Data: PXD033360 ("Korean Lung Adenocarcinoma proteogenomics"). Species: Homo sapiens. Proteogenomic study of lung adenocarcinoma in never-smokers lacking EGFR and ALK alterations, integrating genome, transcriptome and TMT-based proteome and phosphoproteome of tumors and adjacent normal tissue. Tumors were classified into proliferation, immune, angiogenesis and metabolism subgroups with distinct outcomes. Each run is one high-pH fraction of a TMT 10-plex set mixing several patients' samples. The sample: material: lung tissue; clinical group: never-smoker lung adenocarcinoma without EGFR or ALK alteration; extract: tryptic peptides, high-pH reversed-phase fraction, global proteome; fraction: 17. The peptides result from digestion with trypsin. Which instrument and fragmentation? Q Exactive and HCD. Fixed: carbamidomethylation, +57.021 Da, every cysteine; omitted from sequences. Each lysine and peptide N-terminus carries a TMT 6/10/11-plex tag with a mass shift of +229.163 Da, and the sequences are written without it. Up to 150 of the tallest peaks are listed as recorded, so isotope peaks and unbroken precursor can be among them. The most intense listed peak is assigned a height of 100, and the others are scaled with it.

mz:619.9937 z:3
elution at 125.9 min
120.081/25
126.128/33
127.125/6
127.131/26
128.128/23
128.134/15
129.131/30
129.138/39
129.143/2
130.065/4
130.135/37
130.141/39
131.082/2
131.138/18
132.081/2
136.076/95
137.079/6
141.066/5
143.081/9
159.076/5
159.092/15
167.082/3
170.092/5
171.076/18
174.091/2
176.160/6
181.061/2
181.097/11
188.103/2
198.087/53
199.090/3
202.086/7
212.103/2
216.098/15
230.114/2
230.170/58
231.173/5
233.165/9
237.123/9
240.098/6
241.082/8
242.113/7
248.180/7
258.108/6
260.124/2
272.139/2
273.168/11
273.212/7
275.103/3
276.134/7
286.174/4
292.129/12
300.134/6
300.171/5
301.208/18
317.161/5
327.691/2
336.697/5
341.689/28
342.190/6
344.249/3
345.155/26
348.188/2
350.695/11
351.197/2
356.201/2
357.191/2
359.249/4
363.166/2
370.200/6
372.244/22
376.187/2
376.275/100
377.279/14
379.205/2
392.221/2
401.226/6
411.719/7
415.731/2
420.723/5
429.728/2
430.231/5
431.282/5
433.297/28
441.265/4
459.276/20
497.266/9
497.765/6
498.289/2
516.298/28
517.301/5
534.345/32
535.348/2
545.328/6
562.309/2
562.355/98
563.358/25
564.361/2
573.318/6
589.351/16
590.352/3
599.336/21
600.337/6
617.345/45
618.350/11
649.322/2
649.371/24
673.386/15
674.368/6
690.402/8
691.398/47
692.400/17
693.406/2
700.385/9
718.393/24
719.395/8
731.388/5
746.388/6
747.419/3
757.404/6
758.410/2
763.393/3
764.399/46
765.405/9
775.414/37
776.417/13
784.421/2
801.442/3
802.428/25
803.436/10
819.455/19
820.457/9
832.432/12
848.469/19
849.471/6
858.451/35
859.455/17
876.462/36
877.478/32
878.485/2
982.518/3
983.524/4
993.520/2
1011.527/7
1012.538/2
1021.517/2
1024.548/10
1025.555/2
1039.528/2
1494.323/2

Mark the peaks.
m/z 126.128: reporter
m/z 127.125: reporter
m/z 127.131: reporter
m/z 128.128: reporter
m/z 128.134: reporter
m/z 129.131: reporter
m/z 129.138: reporter
m/z 129.143: reporter
m/z 130.135: reporter
m/z 130.141: reporter
m/z 131.082: int AS-CO
m/z 131.138: reporter
m/z 136.076: imm Y
m/z 137.079: imm Y isotope
m/z 141.066: int AS-H2O
m/z 159.076: int AS
m/z 159.092: imm W
m/z 198.087: int ASG-H2O
m/z 199.090: int ASG-H2O isotope
m/z 216.098: int ASG
m/z 230.114: int QE-CO
m/z 230.170: tag ion
m/z 231.173: tag ion isotope
m/z 240.098: int QE-H2O
m/z 242.113: int GTT-H2O
m/z 258.108: int QE
m/z 260.124: int GTT
m/z 273.168: y2-NH3++
m/z 273.212: a1
m/z 292.129: int YQ
m/z 301.208: b1
m/z 344.249: a2
m/z 359.249: y1-NH3
m/z 372.244: b2
m/z 376.275: y1
m/z 377.279: y1 isotope
m/z 401.226: y4-H2O++
m/z 431.282: a3
m/z 441.265: b3-H2O
m/z 459.276: b3
m/z 498.289: b4-H2O
m/z 516.298: b4
m/z 517.301: b4 isotope
m/z 545.328: y2-NH3
m/z 562.355: y2
m/z 563.358: y2 isotope
m/z 564.361: y2 2nd isotope
m/z 589.351: a5
m/z 590.352: a5 isotope
m/z 599.336: b5-H2O
m/z 600.337: b5-H2O isotope
m/z 617.345: b5
m/z 618.350: b5 isotope
m/z 673.386: y3-H2O
m/z 674.368: y3-NH3
m/z 690.402: a6
m/z 691.398: y3
m/z 692.400: y3 isotope
m/z 693.406: y3 2nd isotope
m/z 700.385: b6-H2O
m/z 718.393: b6
m/z 719.395: b6 isotope
m/z 747.419: a7
m/z 757.404: b7-H2O
m/z 758.410: b7-H2O isotope
m/z 775.414: b7
m/z 776.417: b7 isotope
m/z 801.442: y4-H2O
m/z 802.428: y4-NH3
m/z 803.436: y4-NH3 isotope
m/z 819.455: y4
m/z 820.457: y4 isotope
m/z 848.469: a8
m/z 849.471: a8 isotope
m/z 858.451: b8-H2O
m/z 859.455: b8-H2O isotope
m/z 876.462: b8
m/z 982.518: y5
m/z 1011.527: a9
m/z 1012.538: a9 isotope
m/z 1021.517: b9-H2O
m/z 1039.528: b9

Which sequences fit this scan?
AASGTTGTYQEWK [0.99]

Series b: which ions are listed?
b1, b2, b3, b4, b5, b6, b7, b8 and b9.

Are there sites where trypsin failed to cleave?
None present.